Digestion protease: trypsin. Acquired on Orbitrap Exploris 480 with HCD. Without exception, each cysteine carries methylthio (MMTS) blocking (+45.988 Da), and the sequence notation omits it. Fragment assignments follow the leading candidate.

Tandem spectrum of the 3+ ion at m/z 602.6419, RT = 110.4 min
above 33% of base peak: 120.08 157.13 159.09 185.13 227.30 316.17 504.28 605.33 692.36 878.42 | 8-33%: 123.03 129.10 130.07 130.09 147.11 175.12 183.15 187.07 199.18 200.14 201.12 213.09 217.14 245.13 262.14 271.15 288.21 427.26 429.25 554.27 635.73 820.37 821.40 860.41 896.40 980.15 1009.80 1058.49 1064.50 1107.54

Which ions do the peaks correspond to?
175.12: y1 +R
288.21: y2 +L
504.28: y4 +SE
605.33: y5 +T
692.36: y6 +S
821.40: y7 +E
878.42: y8 +G
1064.50: y9 +W
185.13: b2 +AL
316.17: b3 +M
429.25: b4 +L
860.41: y8-H2O
157.13: a2
187.07: GE internal
217.14: LM-CO internal
245.13: LM internal
427.26: LIEA internal
159.09: imm. W

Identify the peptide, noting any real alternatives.
ALMLIEAWGESTSELR
Conf.: confident, 99%
Lower-ranked matches: -

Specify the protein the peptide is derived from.
TOM1-like protein 1 (TOL1, Q9LFL3), residues 148 to 163 (shared; other genes: 2).

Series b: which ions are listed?
b2, b3 and b4.

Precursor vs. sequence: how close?
Compared with the calculated m/z (602.6416), the error amounts to +0.5 ppm.